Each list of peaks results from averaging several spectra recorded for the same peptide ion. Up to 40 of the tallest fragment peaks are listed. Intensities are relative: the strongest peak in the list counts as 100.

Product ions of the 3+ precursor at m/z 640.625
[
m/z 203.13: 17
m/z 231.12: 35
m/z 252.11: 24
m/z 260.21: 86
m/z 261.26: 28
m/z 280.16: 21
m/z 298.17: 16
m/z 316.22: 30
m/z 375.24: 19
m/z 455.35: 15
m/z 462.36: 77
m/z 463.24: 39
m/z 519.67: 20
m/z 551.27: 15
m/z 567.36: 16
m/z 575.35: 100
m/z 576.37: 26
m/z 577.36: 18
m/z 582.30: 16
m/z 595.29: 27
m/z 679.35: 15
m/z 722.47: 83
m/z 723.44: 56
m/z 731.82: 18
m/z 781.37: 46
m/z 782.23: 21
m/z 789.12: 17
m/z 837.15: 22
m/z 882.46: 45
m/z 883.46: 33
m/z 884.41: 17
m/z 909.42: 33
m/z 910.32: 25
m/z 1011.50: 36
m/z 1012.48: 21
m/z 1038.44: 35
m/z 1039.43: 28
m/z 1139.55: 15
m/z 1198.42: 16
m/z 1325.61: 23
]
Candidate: N[Deamidated]DINHWQEC[Carbamidomethyl]FISDLK
Certainty: probable, 85%
Close rivals: NDIN[Deamidated]HWQEC[Carbamidomethyl]FISDLK, outside chance, 15%
Formula: C84H122N22O28S
Explained intensity: 74%
Organism: Escherichia coli
Peak annotations under the best match:
- 203.13: a2
- 231.12: b2
- 260.21: y2
- 298.17: b5 2+
- 316.22: a3
- 375.24: y3
- 455.35: b7 2+
- 462.36: y4
- 519.67: b8 2+
- 567.36: a5
- 575.35: y5
- 576.37: y5 iso1
- 595.29: b5
- 722.47: y6
- 731.82: y11 2+
- 781.37: b6
- 782.23: b6 iso1
- 789.12: y12 2+
- 882.46: y7
- 909.42: b7
- 1011.50: y8
- 1012.48: y8 iso1
- 1038.44: b8
- 1039.43: b8 iso1
- 1139.55: y9
- 1198.42: b9
- 1325.61: y10

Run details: Organism of origin: Escherichia coli. Tandem mass spectra were obtained by HCD. Fragment masses are of low resolution, good to about 0.5 m/z.